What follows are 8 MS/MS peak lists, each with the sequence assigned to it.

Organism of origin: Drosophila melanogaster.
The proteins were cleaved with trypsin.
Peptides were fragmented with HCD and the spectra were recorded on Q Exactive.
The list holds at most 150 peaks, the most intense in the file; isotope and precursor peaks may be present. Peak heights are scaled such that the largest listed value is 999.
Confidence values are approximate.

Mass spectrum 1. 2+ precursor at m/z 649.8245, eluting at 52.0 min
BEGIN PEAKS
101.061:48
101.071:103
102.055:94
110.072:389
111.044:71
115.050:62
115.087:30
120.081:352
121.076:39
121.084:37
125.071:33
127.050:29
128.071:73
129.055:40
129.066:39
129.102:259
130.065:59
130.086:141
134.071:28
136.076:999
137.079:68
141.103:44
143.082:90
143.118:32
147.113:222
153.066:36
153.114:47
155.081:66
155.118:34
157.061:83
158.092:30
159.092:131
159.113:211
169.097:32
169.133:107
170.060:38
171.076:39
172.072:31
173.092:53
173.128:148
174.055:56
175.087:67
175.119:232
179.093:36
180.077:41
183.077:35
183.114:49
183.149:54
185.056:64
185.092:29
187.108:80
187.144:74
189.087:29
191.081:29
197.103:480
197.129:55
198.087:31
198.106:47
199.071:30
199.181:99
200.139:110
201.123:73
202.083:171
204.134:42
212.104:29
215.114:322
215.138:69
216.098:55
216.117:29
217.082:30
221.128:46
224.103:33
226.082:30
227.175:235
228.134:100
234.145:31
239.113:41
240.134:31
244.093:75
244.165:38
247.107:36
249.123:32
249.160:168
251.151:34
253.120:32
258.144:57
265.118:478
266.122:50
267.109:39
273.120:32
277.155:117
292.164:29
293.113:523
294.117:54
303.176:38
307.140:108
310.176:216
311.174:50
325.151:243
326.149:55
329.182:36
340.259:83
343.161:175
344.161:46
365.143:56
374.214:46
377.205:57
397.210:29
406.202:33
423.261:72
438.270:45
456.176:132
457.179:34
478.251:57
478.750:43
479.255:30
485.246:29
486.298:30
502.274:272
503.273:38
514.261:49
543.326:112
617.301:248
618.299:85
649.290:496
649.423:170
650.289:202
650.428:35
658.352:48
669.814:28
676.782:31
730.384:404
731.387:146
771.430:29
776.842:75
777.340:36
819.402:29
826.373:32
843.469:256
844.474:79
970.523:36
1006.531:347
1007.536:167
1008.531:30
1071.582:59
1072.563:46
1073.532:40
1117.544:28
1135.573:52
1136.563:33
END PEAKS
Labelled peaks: 101.071 (imm. Q) | 102.055 (imm. E) | 136.076 (imm. Y) | 137.079 (imm. Y isotope) | 158.092 (y1-NH3) | 175.119 (y1) | 265.118 (a2) | 266.122 (a2 isotope) | 293.113 (b2) | 294.117 (b2 isotope) | 303.176 (y2) | 374.214 (y3) | 456.176 (b3) | 457.179 (b3 isotope) | 485.246 (y4-NH3) | 502.274 (y4) | 503.273 (y4 isotope) | 617.301 (y5) | 618.299 (y5 isotope) | 730.384 (y6) | 731.387 (y6 isotope) | 843.469 (y7) | 844.474 (y7 isotope) | 1006.531 (y8) | 1007.536 (y8 isotope) | 1008.531 (y8 2nd isotope) | 1135.573 (y9)
Likeliest peptide: YEYLLDQAQR
How sure: very strong

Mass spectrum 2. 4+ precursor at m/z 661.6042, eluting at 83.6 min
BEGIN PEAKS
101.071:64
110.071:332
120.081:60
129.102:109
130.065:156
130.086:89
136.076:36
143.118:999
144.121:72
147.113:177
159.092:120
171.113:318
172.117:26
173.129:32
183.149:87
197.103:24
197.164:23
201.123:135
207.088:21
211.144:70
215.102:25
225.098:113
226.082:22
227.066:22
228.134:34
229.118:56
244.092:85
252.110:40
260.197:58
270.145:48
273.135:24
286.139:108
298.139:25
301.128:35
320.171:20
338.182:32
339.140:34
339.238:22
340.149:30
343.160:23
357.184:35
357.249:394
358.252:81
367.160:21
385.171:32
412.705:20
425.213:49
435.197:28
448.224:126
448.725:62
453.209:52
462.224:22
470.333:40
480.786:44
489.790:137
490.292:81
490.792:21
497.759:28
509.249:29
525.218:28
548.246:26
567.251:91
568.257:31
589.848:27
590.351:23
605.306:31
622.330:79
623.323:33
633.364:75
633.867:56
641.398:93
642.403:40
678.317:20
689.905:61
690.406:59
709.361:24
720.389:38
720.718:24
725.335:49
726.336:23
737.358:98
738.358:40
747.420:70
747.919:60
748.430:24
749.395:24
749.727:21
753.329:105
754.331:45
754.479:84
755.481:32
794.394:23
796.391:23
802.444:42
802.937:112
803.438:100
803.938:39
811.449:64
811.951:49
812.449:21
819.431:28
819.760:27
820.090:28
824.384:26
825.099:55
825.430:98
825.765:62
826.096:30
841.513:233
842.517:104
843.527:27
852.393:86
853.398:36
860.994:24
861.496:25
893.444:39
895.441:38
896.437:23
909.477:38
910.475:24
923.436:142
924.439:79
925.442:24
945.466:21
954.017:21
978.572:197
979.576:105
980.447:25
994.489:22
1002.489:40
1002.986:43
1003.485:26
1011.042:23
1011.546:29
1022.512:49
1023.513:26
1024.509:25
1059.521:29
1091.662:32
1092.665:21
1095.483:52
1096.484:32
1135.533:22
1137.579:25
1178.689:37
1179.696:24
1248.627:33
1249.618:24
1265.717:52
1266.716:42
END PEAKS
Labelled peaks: 101.071 (imm. Q) | 110.071 (imm. H) | 129.102 (y1-H2O) | 130.086 (y1-NH3) | 143.118 (a2) | 144.121 (a2 isotope) | 147.113 (y1) | 159.092 (imm. W) | 171.113 (b2) | 172.117 (b2 isotope) | 173.129 (LS-CO internal) | 183.149 (LP-CO internal) | 197.103 (SH-CO internal) | 201.123 (LS internal) | 207.088 (SH-H2O internal) | 211.144 (LP internal) | 215.102 (VD internal) | 225.098 (SH internal) | 228.134 (VQ internal) | 229.118 (DL internal) | 244.092 (QD internal) | 252.110 (HN internal) | 260.197 (y2) | 273.135 (NW-CO internal) | 286.139 (b3) | 301.128 (NW internal) | 320.171 (LSH-H2O internal) | 338.182 (LSH internal) | 339.140 (SHN internal) | 339.238 (y3-H2O) | 343.160 (VQD internal) | 357.249 (y3) | 358.252 (y3 isotope) | 425.213 (SSIH internal) | 453.209 (DLSH internal) | 462.224 (b8^2) | 470.333 (y4) | 480.786 (y9-H2O^2) | 489.790 (y9^2) | 490.292 (y9^2 isotope) | 490.792 (y9^2 2nd isotope) | 525.218 (SHNW internal) | 589.848 (y11^2) | 590.351 (y11^2 isotope) | 605.306 (b6-H2O) | 633.364 (y12^2) | 633.867 (y12^2 isotope) | 641.398 (y6) | 642.403 (y6 isotope) | 689.905 (y13^2) | 690.406 (y13^2 isotope) | 709.361 (a7) | 737.358 (b7) | 738.358 (b7 isotope) | 747.420 (y14^2) | 747.919 (y14^2 isotope) | 754.479 (y7) | 755.481 (y7 isotope) | 802.444 (y15-H2O^2) | 802.937 (y15-NH3^2) | 803.438 (y15-NH3^2 isotope) | 803.938 (y15-NH3^2 2nd isotope) | 811.449 (y15^2) | 811.951 (y15^2 isotope) | 812.449 (y15^2 2nd isotope) | 825.099 (y22^3) | 825.430 (y22^3 isotope) | 825.765 (y22^3 2nd isotope) | 826.096 (y22^3 3rd isotope) | 841.513 (y8) | 842.517 (y8 isotope) | 843.527 (y8 2nd isotope) | 895.441 (a8) | 896.437 (a8 isotope) | 923.436 (b8) | 924.439 (b8 isotope) | 925.442 (b8 2nd isotope) | 945.466 (b17^2) | 954.017 (y17^2) | 978.572 (y9) | 979.576 (y9 isotope) | 1011.042 (y18^2) | 1011.546 (y18^2 isotope) | 1022.512 (b9) | 1023.513 (b9 isotope) | 1024.509 (b9 2nd isotope) | 1091.662 (y10) | 1092.665 (y10 isotope) | 1178.689 (y11) | 1179.696 (y11 isotope) | 1265.717 (y12) | 1266.716 (y12 isotope)
Likeliest peptide: AVDLSHNWVQDLSSIHSLGNLPLK
How sure: very strong

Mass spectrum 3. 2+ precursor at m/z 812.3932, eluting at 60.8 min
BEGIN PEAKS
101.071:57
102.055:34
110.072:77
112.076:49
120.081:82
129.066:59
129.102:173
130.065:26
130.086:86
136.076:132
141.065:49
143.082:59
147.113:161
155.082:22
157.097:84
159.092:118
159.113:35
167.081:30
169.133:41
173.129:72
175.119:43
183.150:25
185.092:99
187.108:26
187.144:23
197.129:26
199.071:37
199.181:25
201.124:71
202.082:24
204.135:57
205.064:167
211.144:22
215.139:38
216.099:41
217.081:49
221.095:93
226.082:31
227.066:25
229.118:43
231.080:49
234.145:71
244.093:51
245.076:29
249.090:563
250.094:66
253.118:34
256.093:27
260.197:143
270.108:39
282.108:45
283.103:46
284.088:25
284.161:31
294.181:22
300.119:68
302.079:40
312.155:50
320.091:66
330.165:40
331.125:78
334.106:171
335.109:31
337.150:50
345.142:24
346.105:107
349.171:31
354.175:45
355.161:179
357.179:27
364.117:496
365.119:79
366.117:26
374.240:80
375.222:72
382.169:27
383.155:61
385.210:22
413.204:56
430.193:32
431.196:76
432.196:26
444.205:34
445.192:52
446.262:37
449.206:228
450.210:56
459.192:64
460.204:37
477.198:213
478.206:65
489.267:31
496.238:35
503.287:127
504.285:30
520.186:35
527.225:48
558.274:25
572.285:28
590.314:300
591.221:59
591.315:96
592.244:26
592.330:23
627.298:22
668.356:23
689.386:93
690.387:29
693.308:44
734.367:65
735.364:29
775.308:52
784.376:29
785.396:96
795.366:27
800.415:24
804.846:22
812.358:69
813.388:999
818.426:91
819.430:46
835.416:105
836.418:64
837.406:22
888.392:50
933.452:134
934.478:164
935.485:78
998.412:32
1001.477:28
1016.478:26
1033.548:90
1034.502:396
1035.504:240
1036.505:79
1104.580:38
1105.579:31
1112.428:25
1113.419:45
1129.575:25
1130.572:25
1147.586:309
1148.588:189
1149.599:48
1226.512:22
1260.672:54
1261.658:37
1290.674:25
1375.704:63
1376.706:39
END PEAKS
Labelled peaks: 102.055 (imm. E) | 129.102 (y1-H2O) | 130.086 (y1-NH3) | 141.065 (b2-CH4SO) | 147.113 (y1) | 159.092 (imm. W) | 187.108 (y2-NH3) | 204.135 (y2) | 205.064 (b2) | 270.108 (b3-CH4SO) | 334.106 (b3) | 335.109 (b3 isotope) | 374.240 (y4) | 489.267 (y5) | 520.186 (b4) | 527.225 (b5-CH4SO) | 590.314 (y6) | 591.221 (b5) | 591.315 (y6 isotope) | 734.367 (y8) | 735.364 (y8 isotope) | 835.416 (y9) | 836.418 (y9 isotope) | 934.478 (y10) | 935.485 (y10 isotope) | 1033.548 (y11) | 1104.580 (y12) | 1105.579 (y12 isotope) | 1290.674 (y13)
Likeliest peptide: M(ox)GEWAVVTGSTDGIGK
How sure: strong

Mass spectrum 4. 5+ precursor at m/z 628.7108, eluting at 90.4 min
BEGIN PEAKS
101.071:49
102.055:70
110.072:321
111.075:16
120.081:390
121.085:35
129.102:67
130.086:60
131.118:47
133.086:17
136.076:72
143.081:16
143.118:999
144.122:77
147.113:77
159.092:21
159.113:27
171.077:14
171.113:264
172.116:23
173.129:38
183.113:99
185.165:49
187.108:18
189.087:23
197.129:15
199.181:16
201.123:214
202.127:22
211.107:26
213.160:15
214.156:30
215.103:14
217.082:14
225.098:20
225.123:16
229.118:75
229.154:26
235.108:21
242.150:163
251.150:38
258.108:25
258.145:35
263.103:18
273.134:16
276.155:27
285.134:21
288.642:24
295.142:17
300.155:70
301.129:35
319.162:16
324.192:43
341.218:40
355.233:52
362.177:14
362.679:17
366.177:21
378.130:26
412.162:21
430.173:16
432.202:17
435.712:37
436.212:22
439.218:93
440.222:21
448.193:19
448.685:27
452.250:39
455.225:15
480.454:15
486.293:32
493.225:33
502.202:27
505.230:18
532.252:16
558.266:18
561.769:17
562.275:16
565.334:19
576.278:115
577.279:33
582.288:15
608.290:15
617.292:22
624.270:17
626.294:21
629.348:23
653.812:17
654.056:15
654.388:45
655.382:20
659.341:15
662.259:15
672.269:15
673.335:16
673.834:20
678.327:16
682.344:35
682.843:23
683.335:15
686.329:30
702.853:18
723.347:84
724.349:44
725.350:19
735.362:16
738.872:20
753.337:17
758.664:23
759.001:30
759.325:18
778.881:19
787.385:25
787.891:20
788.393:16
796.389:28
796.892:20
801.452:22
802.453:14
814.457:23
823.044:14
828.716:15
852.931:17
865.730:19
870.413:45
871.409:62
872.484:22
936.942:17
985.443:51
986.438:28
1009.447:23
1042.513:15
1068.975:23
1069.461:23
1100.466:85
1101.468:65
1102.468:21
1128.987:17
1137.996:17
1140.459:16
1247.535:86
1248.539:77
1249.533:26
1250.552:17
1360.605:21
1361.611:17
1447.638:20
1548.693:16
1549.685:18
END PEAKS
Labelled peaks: 101.071 (imm. Q) | 102.055 (imm. E) | 110.072 (imm. H) | 111.075 (imm. H isotope) | 120.081 (imm. F) | 121.085 (imm. F isotope) | 129.102 (y1-H2O) | 130.086 (y1-NH3) | 136.076 (imm. Y) | 143.118 (a2) | 144.122 (a2 isotope) | 147.113 (y1) | 171.077 (ST-H2O internal) | 171.113 (b2) | 172.116 (b2 isotope) | 173.129 (SI-CO internal) | 183.113 (SI-H2O internal) | 185.165 (VL-CO internal) | 189.087 (ST internal) | 201.123 (SI internal) | 202.127 (SI internal isotope) | 211.107 (y3-H2O^2) | 213.160 (VL internal) | 214.156 (LQ-CO internal) | 225.098 (HS internal) | 229.118 (EV internal) | 235.108 (FD-CO internal) | 242.150 (LQ internal) | 251.150 (LH internal) | 258.145 (y2-H2O) | 263.103 (FD internal) | 273.134 (HY-CO internal) | 276.155 (y2) | 285.134 (FH internal) | 288.642 (y4^2) | 295.142 (FF internal) | 300.155 (b3) | 301.129 (HY internal) | 341.218 (VLQ internal) | 355.233 (LQI internal) | 362.177 (y5^2) | 378.130 (FDD internal) | 412.162 (HYE-H2O internal) | 430.173 (HYE internal) | 432.202 (FFH internal) | 435.712 (y6^2) | 436.212 (y6^2 isotope) | 439.218 (y3) | 440.222 (y3 isotope) | 493.225 (y7^2) | 502.202 (HSYN internal) | 558.266 (y4-H2O) | 576.278 (y4) | 577.279 (y4 isotope) | 624.270 (y9^2) | 723.347 (y5) | 724.349 (y5 isotope) | 725.350 (y5 2nd isotope) | 758.664 (y18^3) | 759.001 (y18^3 isotope) | 870.413 (y6) | 985.443 (y7) | 986.438 (y7 isotope) | 1068.975 (y17^2) | 1100.466 (y8) | 1101.468 (y8 isotope) | 1102.468 (y8 2nd isotope) | 1128.987 (y18-NH3^2) | 1247.535 (y9) | 1248.539 (y9 isotope) | 1249.533 (y9 2nd isotope) | 1360.605 (y10) | 1361.611 (y10 isotope) | 1447.638 (y11) | 1548.693 (y12) | 1549.685 (y12 isotope)
Likeliest peptide: GIEVLQILHSYNHSTSIFDDFFHYEK
How sure: very strong

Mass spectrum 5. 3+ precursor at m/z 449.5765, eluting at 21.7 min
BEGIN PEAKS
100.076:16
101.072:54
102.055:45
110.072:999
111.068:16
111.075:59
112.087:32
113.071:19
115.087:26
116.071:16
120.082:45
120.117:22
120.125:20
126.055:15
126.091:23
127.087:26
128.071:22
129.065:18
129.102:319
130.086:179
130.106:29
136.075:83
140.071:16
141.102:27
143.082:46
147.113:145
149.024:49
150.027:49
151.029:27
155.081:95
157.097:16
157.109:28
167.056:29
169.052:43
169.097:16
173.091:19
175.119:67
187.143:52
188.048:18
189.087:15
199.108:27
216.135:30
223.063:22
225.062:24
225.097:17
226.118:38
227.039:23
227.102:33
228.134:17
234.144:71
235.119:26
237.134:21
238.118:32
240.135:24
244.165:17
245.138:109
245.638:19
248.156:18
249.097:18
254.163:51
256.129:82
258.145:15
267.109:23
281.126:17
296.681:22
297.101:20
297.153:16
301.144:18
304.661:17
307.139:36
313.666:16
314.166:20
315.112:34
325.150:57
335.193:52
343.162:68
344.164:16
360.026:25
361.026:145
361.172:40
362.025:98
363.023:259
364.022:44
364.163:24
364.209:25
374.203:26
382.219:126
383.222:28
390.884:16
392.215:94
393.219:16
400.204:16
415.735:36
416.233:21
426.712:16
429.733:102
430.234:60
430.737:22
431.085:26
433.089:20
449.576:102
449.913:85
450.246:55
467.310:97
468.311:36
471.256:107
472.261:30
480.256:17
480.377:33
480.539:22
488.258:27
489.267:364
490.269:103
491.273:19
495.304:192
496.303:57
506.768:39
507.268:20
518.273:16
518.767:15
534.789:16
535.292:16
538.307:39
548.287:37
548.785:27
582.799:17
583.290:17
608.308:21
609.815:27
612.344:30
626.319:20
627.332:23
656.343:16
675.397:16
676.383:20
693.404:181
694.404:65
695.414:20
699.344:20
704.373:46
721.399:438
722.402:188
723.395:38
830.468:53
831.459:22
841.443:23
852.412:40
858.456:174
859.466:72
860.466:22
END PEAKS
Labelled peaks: 101.072 (imm. Q) | 102.055 (imm. E) | 110.072 (imm. H) | 111.075 (imm. H isotope) | 112.087 (imm. R-NH3) | 127.087 (PG-CO internal) | 129.102 (y1-H2O) | 130.086 (y1-NH3) | 130.106 (y1-H2O isotope) | 147.113 (y1) | 155.081 (PG internal) | 189.087 (TS internal) | 199.108 (PE-CO internal) | 216.135 (y2-H2O) | 226.118 (PQ internal) | 227.102 (PE internal) | 234.144 (y2) | 235.119 (HP internal) | 237.134 (b2-NH3) | 238.118 (PGT-H2O internal) | 245.138 (y5^2) | 245.638 (y5^2 isotope) | 248.156 (b4^2) | 249.097 (EH-H2O internal) | 254.163 (b2) | 256.129 (PGT internal) | 267.109 (EH internal) | 296.681 (b5^2) | 304.661 (y6-H2O^2) | 313.666 (y6^2) | 335.193 (y3) | 343.162 (PGTS internal) | 344.164 (PGTS internal isotope) | 364.163 (PEH internal) | 364.209 (b3-H2O) | 374.203 (y4-H2O) | 382.219 (b3) | 383.222 (b3 isotope) | 392.215 (y4) | 393.219 (y4 isotope) | 426.712 (y8^2) | 429.733 (b7^2) | 430.234 (b7^2 isotope) | 430.737 (b7^2 2nd isotope) | 449.576 (precursor^3) | 449.913 (precursor^3 isotope) | 450.246 (precursor^3 2nd isotope) | 467.310 (a4) | 468.311 (a4 isotope) | 471.256 (y5-H2O) | 472.261 (y5-H2O isotope) | 489.267 (y5) | 490.269 (y5 isotope) | 491.273 (y5 2nd isotope) | 495.304 (b4) | 496.303 (b4 isotope) | 506.768 (b9^2) | 507.268 (b9^2 isotope) | 548.287 (b10-H2O^2) | 548.785 (b10-H2O^2 isotope) | 608.308 (y6-H2O) | 626.319 (y6) | 693.404 (a6) | 694.404 (a6 isotope) | 704.373 (b6-NH3) | 721.399 (b6) | 722.402 (b6 isotope) | 830.468 (a7) | 852.412 (y8) | 858.456 (b7) | 859.466 (b7 isotope) | 860.466 (b7 2nd isotope)
Likeliest peptide: RPQLPEHPGTSK
How sure: very strong

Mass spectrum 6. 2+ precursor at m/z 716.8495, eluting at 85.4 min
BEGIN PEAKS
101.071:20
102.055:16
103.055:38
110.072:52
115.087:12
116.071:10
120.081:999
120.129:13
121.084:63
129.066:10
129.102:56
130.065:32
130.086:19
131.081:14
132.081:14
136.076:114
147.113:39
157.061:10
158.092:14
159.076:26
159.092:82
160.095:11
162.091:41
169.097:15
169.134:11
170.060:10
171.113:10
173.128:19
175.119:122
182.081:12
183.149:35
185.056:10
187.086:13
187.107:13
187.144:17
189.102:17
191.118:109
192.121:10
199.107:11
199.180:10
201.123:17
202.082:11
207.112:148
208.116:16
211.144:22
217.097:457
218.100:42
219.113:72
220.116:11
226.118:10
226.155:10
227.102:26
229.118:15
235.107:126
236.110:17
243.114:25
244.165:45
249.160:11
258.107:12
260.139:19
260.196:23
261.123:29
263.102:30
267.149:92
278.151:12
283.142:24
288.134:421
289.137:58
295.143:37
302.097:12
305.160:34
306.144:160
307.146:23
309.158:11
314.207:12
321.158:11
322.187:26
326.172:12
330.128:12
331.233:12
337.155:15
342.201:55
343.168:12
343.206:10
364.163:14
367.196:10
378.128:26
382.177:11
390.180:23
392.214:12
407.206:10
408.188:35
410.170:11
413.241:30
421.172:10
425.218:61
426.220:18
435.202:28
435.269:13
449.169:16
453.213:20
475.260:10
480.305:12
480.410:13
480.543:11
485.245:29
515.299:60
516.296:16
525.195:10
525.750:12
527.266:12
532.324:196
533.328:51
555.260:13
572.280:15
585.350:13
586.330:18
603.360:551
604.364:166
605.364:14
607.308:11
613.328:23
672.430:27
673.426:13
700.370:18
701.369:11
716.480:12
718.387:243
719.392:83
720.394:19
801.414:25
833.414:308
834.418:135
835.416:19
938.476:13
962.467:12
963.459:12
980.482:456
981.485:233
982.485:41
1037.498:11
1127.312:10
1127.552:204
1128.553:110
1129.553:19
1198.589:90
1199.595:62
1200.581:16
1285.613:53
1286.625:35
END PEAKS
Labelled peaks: 120.081 (imm. F) | 121.084 (imm. F isotope) | 131.081 (SA-CO internal) | 158.092 (y1-NH3) | 159.076 (SA internal) | 169.097 (AP internal) | 175.119 (y1) | 183.149 (PI-CO internal) | 191.118 (AF-CO internal) | 192.121 (AF-CO internal isotope) | 207.112 (a2) | 208.116 (a2 isotope) | 211.144 (PI internal) | 217.097 (b2-H2O) | 218.100 (b2-H2O isotope) | 219.113 (AF internal) | 220.116 (AF internal isotope) | 235.107 (b2) | 236.110 (b2 isotope) | 263.102 (FD internal) | 267.149 (FF-CO internal) | 278.151 (a3) | 288.134 (b3-H2O) | 289.137 (b3-H2O isotope) | 295.143 (FF internal) | 302.097 (DDA internal) | 305.160 (y2-NH3) | 306.144 (b3) | 307.146 (b3 isotope) | 322.187 (y2) | 378.128 (FDD internal) | 410.170 (FFD internal) | 425.218 (a4) | 426.220 (a4 isotope) | 435.202 (b4-H2O) | 435.269 (y3) | 449.169 (FDDA internal) | 453.213 (b4) | 515.299 (y4-NH3) | 525.195 (FFDD internal) | 532.324 (y4) | 533.328 (y4 isotope) | 586.330 (y5-NH3) | 603.360 (y5) | 604.364 (y5 isotope) | 605.364 (y5 2nd isotope) | 700.370 (y6-H2O) | 701.369 (y6-H2O isotope) | 833.414 (y7) | 834.418 (y7 isotope) | 835.416 (y7 2nd isotope) | 962.467 (y8-H2O) | 980.482 (y8) | 981.485 (y8 isotope) | 982.485 (y8 2nd isotope) | 1127.552 (y9) | 1128.553 (y9 isotope) | 1129.553 (y9 2nd isotope) | 1198.589 (y10) | 1199.595 (y10 isotope) | 1285.613 (y11) | 1286.625 (y11 isotope)
Likeliest peptide: FSAFFDDAPIFR
How sure: very strong

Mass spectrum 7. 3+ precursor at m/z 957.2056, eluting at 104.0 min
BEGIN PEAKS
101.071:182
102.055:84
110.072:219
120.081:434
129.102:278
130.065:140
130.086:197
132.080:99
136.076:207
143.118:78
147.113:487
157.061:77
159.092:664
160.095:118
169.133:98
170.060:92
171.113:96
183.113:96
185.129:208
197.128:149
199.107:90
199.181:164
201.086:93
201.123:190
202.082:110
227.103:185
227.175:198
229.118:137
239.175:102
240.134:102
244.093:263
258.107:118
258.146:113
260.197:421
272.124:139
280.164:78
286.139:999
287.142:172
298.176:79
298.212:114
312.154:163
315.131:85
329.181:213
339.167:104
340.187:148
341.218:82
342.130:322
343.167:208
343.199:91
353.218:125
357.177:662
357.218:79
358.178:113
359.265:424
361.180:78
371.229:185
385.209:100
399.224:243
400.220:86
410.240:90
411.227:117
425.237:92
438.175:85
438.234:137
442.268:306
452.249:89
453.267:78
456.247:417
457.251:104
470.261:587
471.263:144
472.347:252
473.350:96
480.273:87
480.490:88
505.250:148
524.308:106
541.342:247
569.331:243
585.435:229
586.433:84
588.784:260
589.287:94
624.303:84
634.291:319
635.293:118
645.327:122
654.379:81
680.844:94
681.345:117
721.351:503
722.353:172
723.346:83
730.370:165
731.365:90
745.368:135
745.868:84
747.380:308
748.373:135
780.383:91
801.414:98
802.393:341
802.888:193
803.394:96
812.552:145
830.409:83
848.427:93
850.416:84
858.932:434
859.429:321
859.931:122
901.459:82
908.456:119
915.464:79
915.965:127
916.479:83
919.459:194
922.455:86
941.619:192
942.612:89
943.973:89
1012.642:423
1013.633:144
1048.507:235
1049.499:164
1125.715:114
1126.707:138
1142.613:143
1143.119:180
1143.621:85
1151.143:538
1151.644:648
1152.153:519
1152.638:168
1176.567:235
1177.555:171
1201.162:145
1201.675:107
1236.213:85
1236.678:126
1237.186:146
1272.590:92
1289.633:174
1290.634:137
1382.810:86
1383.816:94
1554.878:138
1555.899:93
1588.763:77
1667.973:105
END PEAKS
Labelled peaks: 101.071 (imm. Q) | 102.055 (imm. E) | 110.072 (imm. H) | 129.102 (y1-H2O) | 130.086 (y1-NH3) | 147.113 (y1) | 258.146 (a3) | 260.197 (y2) | 286.139 (b3) | 287.142 (b3 isotope) | 298.212 (LIA internal) | 315.131 (AEN internal) | 339.167 (ENI-H2O internal) | 341.218 (NIL internal) | 353.218 (VPVG internal) | 357.177 (ENI internal) | 358.178 (ENI internal isotope) | 359.265 (y3) | 371.229 (a4) | 399.224 (b4) | 438.175 (GNHE internal) | 442.268 (a5) | 452.249 (b5-H2O) | 470.261 (b5) | 471.263 (b5 isotope) | 472.347 (y4) | 473.350 (y4 isotope) | 505.250 (PVGNH internal) | 569.331 (b6) | 585.435 (y5) | 586.433 (y5 isotope) | 634.291 (PVGNHE internal) | 635.293 (PVGNHE internal isotope) | 812.552 (y7) | 941.619 (y8) | 1012.642 (y9) | 1125.715 (y10) | 1142.613 (y21-NH3^2) | 1143.119 (y21-NH3^2 isotope) | 1143.621 (y21-NH3^2 2nd isotope) | 1151.143 (y21^2) | 1151.644 (y21^2 isotope) | 1152.153 (y21^2 2nd isotope) | 1236.213 (y23^2) | 1382.810 (y12) | 1383.816 (y12 isotope) | 1554.878 (y14) | 1667.973 (y15)
Likeliest peptide: GDLIAVPVGNHEITAEQLAENILLVIK
How sure: very strong

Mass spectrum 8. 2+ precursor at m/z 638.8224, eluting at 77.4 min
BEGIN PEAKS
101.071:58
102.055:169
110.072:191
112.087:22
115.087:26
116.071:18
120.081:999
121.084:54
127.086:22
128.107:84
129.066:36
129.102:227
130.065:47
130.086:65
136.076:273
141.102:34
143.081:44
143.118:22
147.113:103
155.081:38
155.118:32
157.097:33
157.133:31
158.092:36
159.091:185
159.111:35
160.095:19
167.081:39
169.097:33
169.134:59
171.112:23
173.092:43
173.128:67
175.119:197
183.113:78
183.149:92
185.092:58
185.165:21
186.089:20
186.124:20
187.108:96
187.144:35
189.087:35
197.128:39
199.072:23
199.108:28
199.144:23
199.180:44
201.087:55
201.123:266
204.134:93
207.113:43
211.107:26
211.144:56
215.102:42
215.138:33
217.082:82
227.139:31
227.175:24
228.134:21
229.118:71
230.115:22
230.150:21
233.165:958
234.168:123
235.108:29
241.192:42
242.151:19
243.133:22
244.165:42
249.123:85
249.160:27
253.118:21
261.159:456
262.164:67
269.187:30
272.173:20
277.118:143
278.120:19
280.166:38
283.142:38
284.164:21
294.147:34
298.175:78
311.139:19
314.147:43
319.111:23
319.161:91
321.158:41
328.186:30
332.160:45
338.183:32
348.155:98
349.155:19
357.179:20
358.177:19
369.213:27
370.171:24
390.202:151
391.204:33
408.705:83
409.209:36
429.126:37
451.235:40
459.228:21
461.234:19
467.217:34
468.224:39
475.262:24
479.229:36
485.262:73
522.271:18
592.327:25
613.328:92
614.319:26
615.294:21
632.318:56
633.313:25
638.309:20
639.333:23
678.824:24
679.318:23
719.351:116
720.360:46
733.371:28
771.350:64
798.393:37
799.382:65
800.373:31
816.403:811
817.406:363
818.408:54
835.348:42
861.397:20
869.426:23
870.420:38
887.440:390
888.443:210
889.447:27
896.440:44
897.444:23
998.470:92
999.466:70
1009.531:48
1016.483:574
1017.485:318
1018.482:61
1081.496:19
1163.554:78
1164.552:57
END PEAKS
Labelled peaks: 102.055 (imm. E) | 112.087 (imm. R-NH3) | 120.081 (imm. F) | 121.084 (imm. F isotope) | 136.076 (imm. Y) | 141.102 (AP-CO internal) | 157.097 (PS-CO internal) | 158.092 (y1-NH3) | 167.081 (PS-H2O internal) | 169.097 (AP internal) | 173.092 (EA-CO internal) | 175.119 (y1) | 185.092 (PS internal) | 201.087 (EA internal) | 207.113 (SF-CO internal) | 233.165 (a2) | 234.168 (a2 isotope) | 235.108 (SF internal) | 249.123 (FE-CO internal) | 261.159 (b2) | 262.164 (b2 isotope) | 277.118 (FE internal) | 278.120 (FE internal isotope) | 283.142 (FY-CO internal) | 311.139 (FY internal) | 314.147 (PSF-H2O internal) | 321.158 (y2-NH3) | 332.160 (PSF internal) | 338.183 (y2) | 348.155 (FEA internal) | 390.202 (b3) | 391.204 (b3 isotope) | 408.705 (y6^2) | 409.209 (y6^2 isotope) | 461.234 (b4) | 468.224 (y3-NH3) | 479.229 (PSFF internal) | 615.294 (y4-NH3) | 632.318 (y4) | 719.351 (y5) | 720.360 (y5 isotope) | 798.393 (y6-H2O) | 799.382 (y6-NH3) | 816.403 (y6) | 817.406 (y6 isotope) | 818.408 (y6 2nd isotope) | 869.426 (y7-H2O) | 870.420 (y7-NH3) | 887.440 (y7) | 888.443 (y7 isotope) | 889.447 (y7 2nd isotope) | 998.470 (y8-H2O) | 999.466 (y8-H2O isotope) | 1016.483 (y8) | 1017.485 (y8 isotope) | 1018.482 (y8 2nd isotope) | 1163.554 (y9) | 1164.552 (y9 isotope)
Likeliest peptide: LFEAPSFFYR
How sure: very strong